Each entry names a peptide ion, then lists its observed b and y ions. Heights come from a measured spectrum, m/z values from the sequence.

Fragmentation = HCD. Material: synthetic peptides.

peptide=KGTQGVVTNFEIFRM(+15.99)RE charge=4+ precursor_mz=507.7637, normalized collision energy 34
(148.0604,58.0) (y1)
(186.1237,4.0) (b2)
(208.1186,3.0) (b4++)
(236.6293,6.0) (b5++)
(286.1635,5.0) (b6++)
(287.1714,4.0) (b3)
(304.1616,2.0) (y2)
(377.6869,2.0) (y5++)
(386.2216,5.0) (b8++)
(415.2299,7.0) (b4)
(434.2289,11.0) (y6++)
(472.2514,59.0) (b5)
(498.7502,16.0) (y7++)
(571.3198,74.0) (b6)
(572.2844,29.0) (y8++)
(629.3058,48.0) (y9++)
(670.3882,19.0) (b7)
(679.8297,100.0) (y10++)
(729.3639,58.0) (y11++)
(771.4359,3.0) (b8)
(778.8981,2.0) (y12++)
(807.4089,2.0) (y13++)
(885.4789,2.0) (b9)

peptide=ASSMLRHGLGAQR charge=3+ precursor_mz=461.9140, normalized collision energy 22
(159.0764,14.3) (b2)
(392.2001,9.5) (b7++)
(420.7109,9.5) (b8++)
(431.2361,14.3) (y4)
(447.7545,4.8) (y8++)
(477.2529,9.5) (b9++)
(504.2965,19.0) (y9++)
(569.8167,23.8) (y10++)
(601.3416,9.5) (y6)
(613.3328,100.0) (y11++)
(656.8488,33.3) (y12++)

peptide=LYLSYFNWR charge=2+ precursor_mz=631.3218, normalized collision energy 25
(175.1190,2.0) (y1)
(277.1547,87.0) (b2)
(361.1983,5.0) (y2)
(390.2387,13.0) (b3)
(393.1901,3.0) (y5++)
(475.2412,8.0) (y3)
(477.2708,6.0) (b4)
(493.2481,12.0) (y7++)
(574.7798,4.0) (y8++)
(622.3096,32.0) (y4)
(640.3341,1.0) (b5)
(785.3729,30.0) (y5)
(872.4050,90.0) (y6)
(985.4890,100.0) (y7)
(1148.5524,10.0) (y8)

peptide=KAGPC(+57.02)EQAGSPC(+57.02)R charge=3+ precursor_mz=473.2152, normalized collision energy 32
(175.1190,11.0) (y1)
(200.1394,7.0) (b2)
(216.6048,23.0) (y3++)
(257.1608,6.0) (b3)
(257.6258,3.0) (b5++)
(260.1208,3.0) (y4++)
(322.1471,7.0) (b6++)
(335.1496,7.0) (y2)
(354.2136,5.0) (b4)
(386.1763,2.0) (b7++)
(421.6949,4.0) (b8++)
(432.2024,64.0) (y3)
(514.2442,25.0) (b5)
(519.2344,20.0) (y4)
(576.2559,100.0) (y5)
(643.2868,25.0) (b6)
(645.2717,2.0) (y12++)
(647.2930,60.0) (y6)
(771.3454,21.0) (b7)
(775.3516,8.0) (y7)
(842.3825,2.0) (b8)
(899.4040,2.0) (b9)
(904.3942,1.0) (y8)
(986.4360,1.0) (b10)

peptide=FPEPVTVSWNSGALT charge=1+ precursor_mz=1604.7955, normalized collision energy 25
(570.2922,9.0) (b5)
(671.3399,10.0) (b6)
(748.3624,6.0) (y7)
(770.4083,60.0) (b7)
(835.3945,11.0) (y8)
(857.4404,15.0) (b8)
(934.4629,5.0) (y9)
(1035.5105,18.0) (y10)
(1043.5197,27.0) (b9)
(1157.5626,23.0) (b10)
(1231.6317,41.0) (y12)
(1244.5946,20.0) (b11)
(1301.6161,11.0) (b12)
(1360.6743,8.0) (y13)
(1372.6532,49.0) (b13)
(1457.7271,9.0) (y14)
(1485.7373,100.0) (b14)

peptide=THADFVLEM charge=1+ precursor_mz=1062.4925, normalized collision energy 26
(239.1139,8.0) (b2)
(310.1510,10.0) (b3)
(425.1779,19.0) (b4)
(572.2463,39.0) (b5)
(671.3148,100.0) (b6)
(784.3988,59.0) (b7)
(824.3859,5.0) (y7)
(913.4414,67.0) (b8)

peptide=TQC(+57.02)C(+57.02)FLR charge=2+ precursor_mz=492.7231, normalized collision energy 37
(175.1190,39.0) (y1)
(230.1135,19.0) (b2)
(288.2030,17.0) (y2)
(378.1700,1.0) (y5++)
(390.1442,2.0) (b3)
(435.2714,24.0) (y3)
(595.3021,37.0) (y4)
(755.3327,100.0) (y5)
(883.3913,7.0) (y6)

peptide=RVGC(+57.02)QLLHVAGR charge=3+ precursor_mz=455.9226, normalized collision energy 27
(175.1190,5.0) (y1)
(232.1404,3.0) (y2)
(270.1561,64.0) (y5++)
(301.1474,19.0) (b5++)
(303.1775,40.0) (y3)
(326.6981,12.0) (y6++)
(357.6894,19.0) (b6++)
(402.2459,66.0) (y4)
(414.2314,3.0) (b7++)
(473.2289,8.0) (b4)
(482.7609,37.0) (b8++)
(532.2951,9.0) (b9++)
(539.3049,100.0) (y5)
(601.2875,46.0) (b5)
(605.3297,10.0) (y11++)
(652.3889,35.0) (y6)
(714.3716,52.0) (b6)
(827.4556,51.0) (b7)

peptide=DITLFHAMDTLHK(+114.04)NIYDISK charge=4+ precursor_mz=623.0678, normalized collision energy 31
(147.1128,7.0) (y1)
(229.1183,16.0) (b2)
(234.1448,10.0) (y2)
(330.1660,4.0) (b3)
(347.2289,8.0) (y3)
(462.2558,3.0) (y4)
(616.3251,5.0) (y9++)
(625.3192,5.0) (y5)
(633.9843,21.0) (y15+++)
(672.8671,2.0) (y10++)
(683.0070,26.0) (y16+++)
(720.7017,13.0) (y17+++)
(723.3910,5.0) (y11++)
(738.4033,4.0) (y6)
(754.3843,100.0) (y18+++)
(780.9045,4.0) (y12++)
(819.4089,2.0) (b13++)
(846.4247,9.0) (y13++)
(852.4462,4.0) (y7)
(881.9432,22.0) (y14++)
(950.4727,15.0) (y15++)
(1014.5040,3.0) (b16++)
(1024.0070,8.0) (y16++)
(1094.5841,4.0) (y8)